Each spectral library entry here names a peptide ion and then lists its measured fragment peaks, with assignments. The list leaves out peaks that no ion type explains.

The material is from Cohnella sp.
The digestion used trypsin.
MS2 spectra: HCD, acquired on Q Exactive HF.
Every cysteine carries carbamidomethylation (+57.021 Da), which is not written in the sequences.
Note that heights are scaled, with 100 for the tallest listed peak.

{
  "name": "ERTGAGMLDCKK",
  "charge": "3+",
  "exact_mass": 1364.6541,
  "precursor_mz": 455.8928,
  "data": [[102.056, 6, "a1"], [104.053, 63, "imm M"], [129.103, 53, "y1-18"], [130.086, 14, "y1-17"], [147.113, 16, "y1"], [218.124, 8, "y3^2"], [275.208, 7, "y2"], [276.064, 6, "DC internal"], [289.133, 9, "CK internal"], [332.178, 23, "y5^2"], [389.150, 5, "LDC internal"], [397.700, 11, "y6^2"], [404.159, 7, "DCK internal"], [426.211, 7, "y7^2"], [435.238, 27, "y3"], [444.223, 12, "b4"], [449.892, 6, "prec-18^3"], [487.265, 6, "a5"], [515.258, 13, "b5"], [544.286, 8, "a6"], [550.266, 63, "y4"], [554.262, 6, "b6-18"], [572.277, 100, "b6"], [645.337, 6, "y5-18"], [663.349, 57, "y5"], [675.325, 20, "a7"], [703.317, 60, "b7"], [794.391, 9, "y6"]]
}
Conf.: very strong, 99%

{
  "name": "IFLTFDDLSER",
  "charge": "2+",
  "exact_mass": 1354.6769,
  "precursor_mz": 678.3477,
  "data": [[120.081, 93, "imm F"], [175.119, 24, "y1"], [215.139, 11, "LT internal"], [221.128, 8, "TF-28 internal"], [233.165, 98, "a2"], [249.124, 7, "TF internal"], [261.160, 100, "b2"], [374.244, 7, "b3"], [504.278, 17, "y4"], [619.304, 18, "y5"], [734.325, 26, "y6"], [881.404, 41, "y7"], [982.449, 78, "y8"], [1077.532, 7, "y9-18"], [1095.529, 78, "y9"], [1242.604, 9, "y10"]]
}
Conf.: very strong, 99%